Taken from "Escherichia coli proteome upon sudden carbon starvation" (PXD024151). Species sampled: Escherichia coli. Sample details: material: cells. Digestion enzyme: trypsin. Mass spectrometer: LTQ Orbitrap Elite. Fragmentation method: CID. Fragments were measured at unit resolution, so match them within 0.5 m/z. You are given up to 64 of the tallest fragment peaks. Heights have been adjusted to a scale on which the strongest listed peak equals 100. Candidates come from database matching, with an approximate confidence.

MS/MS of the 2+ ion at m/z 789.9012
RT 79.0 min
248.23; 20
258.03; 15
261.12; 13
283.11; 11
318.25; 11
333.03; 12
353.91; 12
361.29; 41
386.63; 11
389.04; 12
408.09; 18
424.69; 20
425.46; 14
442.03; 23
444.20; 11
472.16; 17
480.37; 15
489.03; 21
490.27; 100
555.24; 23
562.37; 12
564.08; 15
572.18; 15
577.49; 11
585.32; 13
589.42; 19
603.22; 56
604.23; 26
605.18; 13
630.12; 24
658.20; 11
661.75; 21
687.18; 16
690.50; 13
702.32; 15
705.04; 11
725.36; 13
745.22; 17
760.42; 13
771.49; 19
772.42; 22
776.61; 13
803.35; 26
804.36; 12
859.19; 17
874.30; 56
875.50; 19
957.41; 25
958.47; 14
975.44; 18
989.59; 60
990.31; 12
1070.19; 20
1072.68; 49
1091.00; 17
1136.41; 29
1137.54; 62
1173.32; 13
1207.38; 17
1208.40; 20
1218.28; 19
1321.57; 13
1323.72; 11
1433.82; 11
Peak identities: 248.23 [y2 +TK] | 361.29 [y3 +I] | 490.27 [y4 +E] | 603.22 [y5 +L] | 702.32 [y6 +V] | 803.35 [y7 +T] | 874.30 [y8 +A] | 989.59 [y9 +D] | 1136.41 [y10 +M(+15.99)] | 1207.38 [y11 +A] | 1321.57 [y12 +N] | 725.36 [y13^2 +Q] | 442.03 [b5] | 589.42 [b6 +M(+15.99)] | 975.44 [b10] | 472.16 [y4-H2O] | 585.32 [y5-H2O] | 572.18 [b6-NH3] | 687.18 [b7-NH3] | 859.19 [b9-NH3] | 957.41 [b10-H2O] | 604.23 [y5 M+1] | 804.36 [y7 M+1] | 875.50 [y8 M+1] | 958.47 [b10-H2O M+1]
Candidate sequences:
1. AGQNAM(+15.99)DATVLEITK with an M+1 precursor (high)
Modifications: oxidation on M6 | Molecular formula: C65H112N18O25S | Matched intensity: 50% | Residues the ladder does not order: A1-G2, T14-K15